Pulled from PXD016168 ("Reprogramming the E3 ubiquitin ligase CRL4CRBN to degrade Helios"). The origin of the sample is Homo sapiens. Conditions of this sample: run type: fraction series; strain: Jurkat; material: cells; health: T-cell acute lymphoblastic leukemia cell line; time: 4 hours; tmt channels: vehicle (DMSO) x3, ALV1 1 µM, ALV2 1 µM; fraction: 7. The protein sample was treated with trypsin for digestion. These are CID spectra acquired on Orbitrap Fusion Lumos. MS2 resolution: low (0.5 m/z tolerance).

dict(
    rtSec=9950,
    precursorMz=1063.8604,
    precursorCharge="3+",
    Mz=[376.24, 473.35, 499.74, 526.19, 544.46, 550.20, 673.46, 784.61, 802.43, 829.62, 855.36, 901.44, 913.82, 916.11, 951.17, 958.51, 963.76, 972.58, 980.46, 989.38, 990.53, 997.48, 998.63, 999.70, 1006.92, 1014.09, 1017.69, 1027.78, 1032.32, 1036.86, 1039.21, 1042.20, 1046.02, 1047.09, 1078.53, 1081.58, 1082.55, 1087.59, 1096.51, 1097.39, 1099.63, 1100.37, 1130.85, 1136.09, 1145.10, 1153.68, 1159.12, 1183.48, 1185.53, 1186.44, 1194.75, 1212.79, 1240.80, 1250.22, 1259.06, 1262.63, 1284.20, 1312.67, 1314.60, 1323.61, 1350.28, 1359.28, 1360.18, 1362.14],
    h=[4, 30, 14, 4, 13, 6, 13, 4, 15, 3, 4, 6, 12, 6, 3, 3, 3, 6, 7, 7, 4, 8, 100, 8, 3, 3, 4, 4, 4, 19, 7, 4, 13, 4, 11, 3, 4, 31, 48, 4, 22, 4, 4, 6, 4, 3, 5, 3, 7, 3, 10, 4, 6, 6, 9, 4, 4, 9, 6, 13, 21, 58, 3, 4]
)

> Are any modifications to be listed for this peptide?
Yes - oxidation on M4 and a TMT 6/10/11-plex tag on K26.

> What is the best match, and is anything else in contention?
ATFM(ox)VGSYGPRPEEYEFLTPVEEAPK(tmt) [0.99]

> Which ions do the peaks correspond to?
376.24: y1, 473.35: y2, 499.74: y7^2+, 544.46: y3, 673.46: y4, 802.43: y5, 855.36: b8-H2O, 916.11: b16^2+, 989.38: b17^2+, 998.63: y7, 999.70: y7 13C, 1036.86: b18-H2O^2+, 1046.02: b18^2+, 1081.58: y8-H2O, 1087.59: b19-H2O^2+, 1096.51: b19^2+, 1099.63: y8, 1130.85: y17^2+, 1136.09: b20-H2O^2+, 1145.10: b20^2+, 1159.12: y18^2+, 1183.48: b11, 1194.75: b21^2+ or y9-H2O, 1212.79: y9, 1240.80: y19^2+, 1259.06: b22^2+, 1262.63: b12-H2O, 1284.20: y20^2+, 1312.67: y21^2+, 1323.61: b23^2+, 1350.28: b24-H2O^2+, 1359.28: b24^2+, 1362.14: y22^2+

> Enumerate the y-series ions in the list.
y1, y2, y3, y4, y5, y7, y8, y9, y17, y18, y19, y20, y21 and y22.

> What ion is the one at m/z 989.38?
The ion b17^2+ gives the peak at m/z 989.38; it corresponds to the first 17 residues (ATFMVGSYGPRPEEYEF), charge 2+.

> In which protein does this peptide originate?
Rho GDP-dissociation inhibitor 2 (ARHGDIB, P52566), residues 139 to 164.